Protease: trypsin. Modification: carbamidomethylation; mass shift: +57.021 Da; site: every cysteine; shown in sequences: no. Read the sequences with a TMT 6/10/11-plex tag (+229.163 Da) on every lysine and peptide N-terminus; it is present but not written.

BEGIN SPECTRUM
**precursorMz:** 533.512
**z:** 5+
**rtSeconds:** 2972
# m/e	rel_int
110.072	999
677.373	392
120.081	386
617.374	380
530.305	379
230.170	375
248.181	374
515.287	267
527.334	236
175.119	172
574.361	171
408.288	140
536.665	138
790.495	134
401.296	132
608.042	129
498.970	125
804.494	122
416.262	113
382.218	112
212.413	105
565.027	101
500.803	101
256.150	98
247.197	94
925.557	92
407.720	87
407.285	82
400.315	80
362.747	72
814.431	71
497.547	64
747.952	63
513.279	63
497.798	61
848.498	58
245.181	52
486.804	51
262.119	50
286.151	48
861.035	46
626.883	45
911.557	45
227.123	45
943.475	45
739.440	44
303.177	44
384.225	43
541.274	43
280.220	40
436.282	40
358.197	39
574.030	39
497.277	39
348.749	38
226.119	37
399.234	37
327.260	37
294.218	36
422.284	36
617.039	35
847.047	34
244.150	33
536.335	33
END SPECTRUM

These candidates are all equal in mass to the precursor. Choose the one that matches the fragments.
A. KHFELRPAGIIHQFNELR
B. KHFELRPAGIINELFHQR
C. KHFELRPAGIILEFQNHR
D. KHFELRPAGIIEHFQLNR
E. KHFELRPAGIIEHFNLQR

E fits best. Ion types: b and y; matched: 12 for A, 13 for B, 12 for C, 18 for D and 20 for E.

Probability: 99%
Marked peaks: 110.072 [H immonium] | 120.081 [F immonium] | 175.119 [y1] | 226.119 [internal PAG] | 230.170 [tag ion] | 262.119 [internal FN] | 286.151 [y2-NH3] | 294.218 [b1++] | 303.177 [y2] | 362.747 [b2++] | 382.218 [internal RPAG] | 399.234 [y3-NH3] | 407.720 [y6++] | 416.262 [y3] | 436.282 [b3++] | 498.970 [b9+++] | 500.803 [b4++] | 513.279 [y4-NH3] | 530.305 [y4] | 536.665 [b10+++] | 574.361 [b11+++] | 617.374 [b12+++] | 626.883 [b6-NH3++] | 677.373 [y5] | 739.440 [b9-NH3++] | 747.952 [b9++] | 804.494 [b10++] | 814.431 [y6] | 861.035 [b11++] | 925.557 [b12++] | 943.475 [y7]